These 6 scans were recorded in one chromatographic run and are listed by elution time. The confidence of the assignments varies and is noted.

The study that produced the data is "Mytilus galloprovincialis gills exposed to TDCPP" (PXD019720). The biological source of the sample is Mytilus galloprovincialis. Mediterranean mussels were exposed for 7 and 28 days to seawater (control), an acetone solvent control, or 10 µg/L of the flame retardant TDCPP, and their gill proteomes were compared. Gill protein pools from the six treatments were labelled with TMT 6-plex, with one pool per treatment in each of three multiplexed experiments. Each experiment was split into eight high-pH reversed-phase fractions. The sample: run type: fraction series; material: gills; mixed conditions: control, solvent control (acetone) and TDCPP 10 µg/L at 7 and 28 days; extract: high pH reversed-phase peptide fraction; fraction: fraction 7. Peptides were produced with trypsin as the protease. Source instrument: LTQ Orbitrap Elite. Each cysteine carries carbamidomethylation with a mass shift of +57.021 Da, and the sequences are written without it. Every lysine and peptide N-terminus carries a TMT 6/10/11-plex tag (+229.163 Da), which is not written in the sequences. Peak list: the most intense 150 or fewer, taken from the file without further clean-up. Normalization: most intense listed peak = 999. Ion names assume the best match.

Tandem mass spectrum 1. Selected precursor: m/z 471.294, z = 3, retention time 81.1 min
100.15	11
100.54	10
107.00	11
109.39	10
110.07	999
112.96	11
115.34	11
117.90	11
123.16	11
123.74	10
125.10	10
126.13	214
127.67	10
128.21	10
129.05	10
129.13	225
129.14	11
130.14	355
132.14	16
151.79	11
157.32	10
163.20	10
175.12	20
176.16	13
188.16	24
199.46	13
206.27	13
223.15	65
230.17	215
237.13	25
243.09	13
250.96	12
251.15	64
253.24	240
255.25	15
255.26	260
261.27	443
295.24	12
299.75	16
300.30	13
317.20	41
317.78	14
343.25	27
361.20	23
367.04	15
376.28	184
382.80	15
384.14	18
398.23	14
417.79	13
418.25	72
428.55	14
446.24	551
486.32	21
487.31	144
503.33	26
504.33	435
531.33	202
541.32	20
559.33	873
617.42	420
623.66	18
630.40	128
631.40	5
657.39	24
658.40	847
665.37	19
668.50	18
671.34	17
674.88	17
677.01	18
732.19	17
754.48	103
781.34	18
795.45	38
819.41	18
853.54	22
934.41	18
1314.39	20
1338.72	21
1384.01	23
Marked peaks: 376.28: y1 | 504.33: y2 | 617.42: y3 | 754.48: y4 | 853.54: y5 | 559.33: b3 | 658.40: b4 | 795.45: b5 | 398.23: b5^2 | 486.32: y2-18 | 487.31: y2-17 | 541.32: b3-18 | 531.33: a3 | 630.40: a4 | 223.15: HL-28 internal | 237.13: VH internal | 251.15: HL internal | 110.07: immonium H | 230.17: cleaved tag | 126.13: tag reporter | 129.13: tag reporter | 129.14: tag reporter | 130.14: tag reporter | 631.40: a4+i
Top hit: TEVVHLQK
Reliability: low, 55%
Other candidates: TEVHVLQK - very low, 20%; other - very low, 25%
The order of two neighbouring residues is in doubt.

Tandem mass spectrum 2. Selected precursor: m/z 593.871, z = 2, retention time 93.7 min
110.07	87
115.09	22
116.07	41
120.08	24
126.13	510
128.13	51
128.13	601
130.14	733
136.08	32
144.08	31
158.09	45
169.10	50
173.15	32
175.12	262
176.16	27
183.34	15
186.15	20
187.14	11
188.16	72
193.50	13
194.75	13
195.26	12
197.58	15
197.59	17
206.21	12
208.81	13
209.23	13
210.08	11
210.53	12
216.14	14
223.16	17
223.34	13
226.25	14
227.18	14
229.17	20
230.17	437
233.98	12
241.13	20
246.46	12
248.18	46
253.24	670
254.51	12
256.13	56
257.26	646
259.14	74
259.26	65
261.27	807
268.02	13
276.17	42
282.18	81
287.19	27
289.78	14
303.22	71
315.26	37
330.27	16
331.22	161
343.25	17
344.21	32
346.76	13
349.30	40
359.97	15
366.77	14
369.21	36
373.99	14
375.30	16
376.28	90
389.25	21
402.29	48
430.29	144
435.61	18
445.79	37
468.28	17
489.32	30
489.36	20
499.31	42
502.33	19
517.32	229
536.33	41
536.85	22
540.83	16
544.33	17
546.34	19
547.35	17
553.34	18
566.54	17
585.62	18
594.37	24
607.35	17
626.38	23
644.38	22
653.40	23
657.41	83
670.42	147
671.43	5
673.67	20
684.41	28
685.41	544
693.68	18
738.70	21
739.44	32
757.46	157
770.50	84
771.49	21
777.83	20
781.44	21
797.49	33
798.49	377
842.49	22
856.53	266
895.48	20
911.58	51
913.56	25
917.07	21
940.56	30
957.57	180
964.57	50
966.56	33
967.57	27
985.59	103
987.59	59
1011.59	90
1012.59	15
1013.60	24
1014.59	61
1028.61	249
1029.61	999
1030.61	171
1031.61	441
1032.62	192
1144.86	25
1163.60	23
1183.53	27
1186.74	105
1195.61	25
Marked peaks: 175.12: y1 | 276.17: y2 | 389.25: y3 | 502.33: y4 | 287.19: y5^2 | 670.42: y6 | 757.46: y7 | 856.53: y8 | 331.22: b1 | 430.29: b2 | 517.32: b3 | 685.41: b5 | 798.49: b6 | 911.58: b7 | 158.09: y1-17 | 259.14: y2-17 | 653.40: y6-17 | 739.44: y7-18 | 499.31: b3-18 | 303.22: a1 | 402.29: a2 | 489.32: a3 | 657.41: a5 | 770.50: a6 | 1186.74: p | 256.13: SPA internal | 282.18: PAL internal | 369.21: SPAL internal | 230.17: cleaved tag | 126.13: tag reporter | 128.13: tag reporter | 128.13: tag reporter | 130.14: tag reporter | 671.43: y6+i
Top hit: TVSPALITR
Reliability: very high, 99%
Other candidates: n/a
Source protein: Cullin-associated NEDD8-dissociated protein 1 (MGAL_10B048999, A0A8B6GZC3)
Protein's organism: Mytilus galloprovincialis

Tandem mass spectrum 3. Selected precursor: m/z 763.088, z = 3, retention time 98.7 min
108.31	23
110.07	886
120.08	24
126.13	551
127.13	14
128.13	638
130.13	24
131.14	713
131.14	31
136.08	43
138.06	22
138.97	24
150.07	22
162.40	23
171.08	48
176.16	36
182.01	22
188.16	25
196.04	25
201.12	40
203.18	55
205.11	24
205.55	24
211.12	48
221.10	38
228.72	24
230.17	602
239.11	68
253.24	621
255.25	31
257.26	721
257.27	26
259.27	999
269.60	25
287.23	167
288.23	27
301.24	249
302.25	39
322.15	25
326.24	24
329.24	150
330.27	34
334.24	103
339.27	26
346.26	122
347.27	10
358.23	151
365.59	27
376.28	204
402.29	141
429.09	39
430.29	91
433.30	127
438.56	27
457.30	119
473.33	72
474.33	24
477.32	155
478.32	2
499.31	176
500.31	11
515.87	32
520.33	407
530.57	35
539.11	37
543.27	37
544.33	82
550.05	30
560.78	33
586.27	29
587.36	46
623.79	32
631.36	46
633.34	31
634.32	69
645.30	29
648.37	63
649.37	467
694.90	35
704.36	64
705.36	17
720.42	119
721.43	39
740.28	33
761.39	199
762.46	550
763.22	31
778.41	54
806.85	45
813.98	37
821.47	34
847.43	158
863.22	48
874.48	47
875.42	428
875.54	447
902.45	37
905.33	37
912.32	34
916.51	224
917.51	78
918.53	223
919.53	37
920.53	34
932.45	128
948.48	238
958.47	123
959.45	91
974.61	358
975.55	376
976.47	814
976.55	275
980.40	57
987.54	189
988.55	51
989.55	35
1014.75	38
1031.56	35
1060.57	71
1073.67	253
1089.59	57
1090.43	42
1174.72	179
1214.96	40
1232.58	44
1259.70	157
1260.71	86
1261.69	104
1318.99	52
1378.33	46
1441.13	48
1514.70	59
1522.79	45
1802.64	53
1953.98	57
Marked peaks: 376.28: y1 | 433.30: y2 | 520.33: y3 | 649.37: y4 | 875.54: y6 | 974.61: y7 | 1073.67: y8 | 1174.72: y9 | 358.23: b1 | 457.30: b2 | 544.33: b3 | 704.36: b4 | 875.42: b6 | 976.47: b7 | 631.36: y4-18 | 958.47: b7-18 | 959.45: b7-17 | 847.43: a6 | 948.48: a7 | 326.24: VLL internal | 110.07: immonium H | 230.17: cleaved tag | 126.13: tag reporter | 127.13: tag reporter | 128.13: tag reporter | 130.13: tag reporter | 131.14: tag reporter | 131.14: tag reporter | 705.36: b4+i
Top hit: QVSCGNTHTVVLLESGK
Reliability: very high, 99%
Other candidates: n/a
Source protein: X-linked retinitis pigmentosa GTPase regulator (MGAL_10B000172, A0A8B6GPM0)
Protein's organism: Mytilus galloprovincialis

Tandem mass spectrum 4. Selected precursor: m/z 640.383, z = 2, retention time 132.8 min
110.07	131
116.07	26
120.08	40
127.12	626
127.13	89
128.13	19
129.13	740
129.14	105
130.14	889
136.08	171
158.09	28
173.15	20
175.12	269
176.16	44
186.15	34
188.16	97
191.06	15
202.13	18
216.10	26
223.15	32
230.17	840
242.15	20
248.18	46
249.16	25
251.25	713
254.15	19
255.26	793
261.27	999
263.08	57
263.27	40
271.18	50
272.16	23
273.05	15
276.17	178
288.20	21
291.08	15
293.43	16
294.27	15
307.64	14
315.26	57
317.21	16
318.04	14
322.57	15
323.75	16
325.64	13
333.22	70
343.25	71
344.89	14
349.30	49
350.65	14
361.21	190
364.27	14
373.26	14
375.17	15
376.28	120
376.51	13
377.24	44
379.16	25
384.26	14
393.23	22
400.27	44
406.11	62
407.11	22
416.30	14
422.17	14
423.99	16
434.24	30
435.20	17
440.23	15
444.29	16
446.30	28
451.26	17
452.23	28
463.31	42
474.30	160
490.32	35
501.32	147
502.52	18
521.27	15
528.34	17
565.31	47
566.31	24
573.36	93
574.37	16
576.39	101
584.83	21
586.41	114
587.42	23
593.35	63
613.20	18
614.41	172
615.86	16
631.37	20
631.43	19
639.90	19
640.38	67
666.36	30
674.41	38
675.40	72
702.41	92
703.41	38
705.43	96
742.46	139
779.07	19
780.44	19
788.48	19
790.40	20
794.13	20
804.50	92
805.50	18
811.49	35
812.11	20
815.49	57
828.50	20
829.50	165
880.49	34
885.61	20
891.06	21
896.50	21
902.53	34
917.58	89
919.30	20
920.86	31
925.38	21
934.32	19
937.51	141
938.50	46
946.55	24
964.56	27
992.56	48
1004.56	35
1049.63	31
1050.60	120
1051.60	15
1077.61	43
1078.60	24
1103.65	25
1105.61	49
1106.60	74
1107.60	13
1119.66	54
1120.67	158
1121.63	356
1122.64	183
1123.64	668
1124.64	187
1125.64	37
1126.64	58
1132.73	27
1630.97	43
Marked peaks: 175.12: y1 | 288.20: y2 | 451.26: y3 | 666.36: y5 | 880.49: y7 | 937.51: y8 | 343.25: b1 | 400.27: b2 | 501.32: b3 | 614.41: b4 | 742.46: b5 | 829.50: b6 | 992.56: b7 | 158.09: y1-17 | 271.18: y2-17 | 434.24: y3-17 | 521.27: y4-17 | 811.49: b6-18 | 315.26: a1 | 586.41: a4 | 631.37: p-18^2 | 640.38: p^2 | 136.08: immonium Y | 230.17: cleaved tag | 127.12: tag reporter | 127.13: tag reporter | 128.13: tag reporter | 129.13: tag reporter | 129.14: tag reporter | 130.14: tag reporter | 587.42: a4+i
Top hit: LGTIQSYIR
Reliability: very high, 99%
Other candidates: n/a
Source protein: Protein sleepless (MGAL_10B028685, A0A8B6FX44)
Protein's organism: Mytilus galloprovincialis

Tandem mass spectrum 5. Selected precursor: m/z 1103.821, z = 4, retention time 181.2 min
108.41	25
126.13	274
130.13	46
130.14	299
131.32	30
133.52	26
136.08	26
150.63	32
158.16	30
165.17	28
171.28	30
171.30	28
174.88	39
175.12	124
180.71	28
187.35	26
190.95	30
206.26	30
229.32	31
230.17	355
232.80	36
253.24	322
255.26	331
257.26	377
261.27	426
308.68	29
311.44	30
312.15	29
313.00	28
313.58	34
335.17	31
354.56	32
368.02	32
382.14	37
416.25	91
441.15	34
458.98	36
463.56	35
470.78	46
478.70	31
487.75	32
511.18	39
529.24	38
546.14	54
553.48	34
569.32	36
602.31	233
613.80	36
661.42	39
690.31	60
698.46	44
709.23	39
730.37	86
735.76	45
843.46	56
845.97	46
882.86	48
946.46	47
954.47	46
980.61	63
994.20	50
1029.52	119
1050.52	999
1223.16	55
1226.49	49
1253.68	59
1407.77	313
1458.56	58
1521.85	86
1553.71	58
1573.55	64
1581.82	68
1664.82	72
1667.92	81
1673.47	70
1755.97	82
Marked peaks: 175.12: y1 | 1050.52: y10 | 1407.77: y11 | 1667.92: y13 | 416.25: b1 | 602.31: b3 | 730.37: b4 | 843.46: b5 | 1029.52: b7 | 136.08: immonium Y | 230.17: cleaved tag | 126.13: tag reporter | 130.13: tag reporter | 130.14: tag reporter
Top hit: WADQIADETKGDYLSTYQNSFIKPSGEAFTSVR
Reliability: high, 90%
Other candidates: n/a
Source protein: Uncharacterized protein (MGAL_10B021315, A0A8B6DQ74)
Protein's organism: Mytilus galloprovincialis

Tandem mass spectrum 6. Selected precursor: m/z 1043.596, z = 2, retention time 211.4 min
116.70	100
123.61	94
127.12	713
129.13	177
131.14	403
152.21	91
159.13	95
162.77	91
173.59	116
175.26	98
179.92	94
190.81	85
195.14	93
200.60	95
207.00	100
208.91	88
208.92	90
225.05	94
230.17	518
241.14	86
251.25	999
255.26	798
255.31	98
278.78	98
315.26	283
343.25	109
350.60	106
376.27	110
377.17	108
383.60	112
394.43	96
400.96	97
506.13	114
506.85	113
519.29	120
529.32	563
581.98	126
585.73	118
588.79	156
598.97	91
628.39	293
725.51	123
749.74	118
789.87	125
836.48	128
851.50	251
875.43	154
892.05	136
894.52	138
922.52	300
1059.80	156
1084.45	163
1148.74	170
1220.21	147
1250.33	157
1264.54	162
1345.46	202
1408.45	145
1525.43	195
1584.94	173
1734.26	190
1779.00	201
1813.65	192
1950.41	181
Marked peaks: 376.27: y1 | 851.50: y6 | 343.25: b1 | 529.32: b3 | 628.39: b4 | 922.52: b6 | 315.26: a1 | 894.52: a6 | 230.17: cleaved tag | 127.12: tag reporter | 129.13: tag reporter | 131.14: tag reporter
Top hit: IADVFFVVDTSSSLK
Reliability: high, 90%
Other candidates: n/a